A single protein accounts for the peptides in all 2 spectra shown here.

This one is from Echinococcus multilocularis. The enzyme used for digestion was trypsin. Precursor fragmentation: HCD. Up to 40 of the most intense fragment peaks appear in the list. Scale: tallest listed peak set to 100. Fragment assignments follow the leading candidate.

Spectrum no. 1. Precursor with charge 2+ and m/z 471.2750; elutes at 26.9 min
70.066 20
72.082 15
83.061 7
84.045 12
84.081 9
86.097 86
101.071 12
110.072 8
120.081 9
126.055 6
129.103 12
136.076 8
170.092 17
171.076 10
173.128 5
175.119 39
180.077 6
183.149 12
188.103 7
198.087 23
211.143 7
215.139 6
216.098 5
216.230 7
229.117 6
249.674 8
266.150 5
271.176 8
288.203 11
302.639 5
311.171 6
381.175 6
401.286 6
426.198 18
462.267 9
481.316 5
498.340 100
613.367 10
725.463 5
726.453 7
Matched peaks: 70.07: imm. P; 84.05: imm. Q-NH3; 86.10: imm. L/I; 101.07: a1; 175.12: y1; 183.15: int PI-CO; 188.10: a2; 198.09: b2-H2O; 211.14: int PI; 216.10: b2; 229.12: int LD; 249.67: y4(2+); 271.18: y2-NH3; 288.20: y2; 311.17: b3-H2O; 401.29: y3; 426.20: b4-H2O; 462.27: parent-H2O(2+); 481.32: y4-NH3; 498.34: y4; 613.37: y5; 726.45: y6
ID: QSLDPILR
Est. probability: 0.99

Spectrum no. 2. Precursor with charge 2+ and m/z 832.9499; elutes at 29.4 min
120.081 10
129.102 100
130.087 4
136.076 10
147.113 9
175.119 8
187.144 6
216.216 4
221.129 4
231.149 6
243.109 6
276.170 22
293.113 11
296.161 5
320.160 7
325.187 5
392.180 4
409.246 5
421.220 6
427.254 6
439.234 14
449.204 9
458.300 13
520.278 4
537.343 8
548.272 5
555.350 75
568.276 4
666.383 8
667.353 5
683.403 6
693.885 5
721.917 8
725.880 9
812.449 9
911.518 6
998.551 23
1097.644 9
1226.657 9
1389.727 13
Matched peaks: 120.08: imm. F; 129.10: y1-H2O; 130.09: y1-NH3; 136.08: imm. Y; 147.11: y1; 276.17: b2; 293.11: int YE; 296.16: int PPT; 392.18: int YEV; 409.25: int PPTI; 421.22: b3-H2O; 439.23: b3; 458.30: y4; 520.28: int KYEV; 537.34: y5-H2O; 555.35: y5; 568.28: b4; 666.38: y6-NH3; 683.40: y6; 812.45: y7; 911.52: y8; 998.55: y9; 1226.66: y11; 1389.73: y12
ID: FKYEVSVEQPPTIK
Est. probability: 0.99

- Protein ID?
  Neurofascin/L1/NrCAM C-terminal domain-containing protein (EmuJ_001058700, A0A068YDM3).

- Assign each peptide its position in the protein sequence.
  QSLDPILR (181-188), FKYEVSVEQPPTIK (397-410).

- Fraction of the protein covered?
  Coverage 3% (22/812 residues).